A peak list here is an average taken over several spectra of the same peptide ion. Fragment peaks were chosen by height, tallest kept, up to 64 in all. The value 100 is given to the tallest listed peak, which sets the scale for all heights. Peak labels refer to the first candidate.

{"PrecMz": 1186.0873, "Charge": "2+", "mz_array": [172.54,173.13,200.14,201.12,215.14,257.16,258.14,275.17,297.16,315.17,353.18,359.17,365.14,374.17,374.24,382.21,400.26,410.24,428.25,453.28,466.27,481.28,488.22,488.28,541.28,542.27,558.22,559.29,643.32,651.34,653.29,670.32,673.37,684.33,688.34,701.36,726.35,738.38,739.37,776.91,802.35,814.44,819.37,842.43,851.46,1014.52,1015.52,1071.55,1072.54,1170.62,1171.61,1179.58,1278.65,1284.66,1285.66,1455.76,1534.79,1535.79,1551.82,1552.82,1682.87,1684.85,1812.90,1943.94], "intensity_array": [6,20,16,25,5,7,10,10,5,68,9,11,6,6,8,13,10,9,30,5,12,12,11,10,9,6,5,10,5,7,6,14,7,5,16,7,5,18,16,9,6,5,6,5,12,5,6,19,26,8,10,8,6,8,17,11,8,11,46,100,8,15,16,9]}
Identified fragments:
a2	173.13
b2	201.12
y2-H2O	257.16
y2-NH3	258.14
y2	275.17
b3-H2O	297.16
b3	315.17
internal NLM	359.17
internal SYN	365.14
internal LME	374.17
y3	374.24
a4	400.26
b4-H2O	410.24
b4	428.25
internal NLME	488.22
y4	488.28
b5-H2O	541.28
b5-NH3	542.27
b5	559.29
y11++	643.32
y5	651.34
b6-H2O	670.32
b6	688.34
y6	738.38
y6 isotope	739.37
y14++	776.91
b7-NH3	802.35
b7	819.37
y15++	842.43
y7	851.46
y8	1014.52
y8 isotope	1015.52
y9	1071.55
y9 isotope	1072.54
y10	1170.62
y10 isotope	1171.61
y11	1285.66
y13	1455.76
y14-H2O	1534.79
y14-NH3	1535.79
y14	1552.82
y16	1812.90
y17	1943.94
Hits:
  SINLMEMPGLN(+0.98)VGYLSYNVQK, probability 99%
Modifications: deamidation on N11
Formula: C105H167N25O33S2
Calculated mass: 2370.1600 Da
Share of listed intensity explained: 75%
Species: Escherichia coli
Order not shown by the fragments: S1-I2, G9-L10, Q20-K21

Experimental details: Biological source: Escherichia coli. Fragmentation mode: HCD.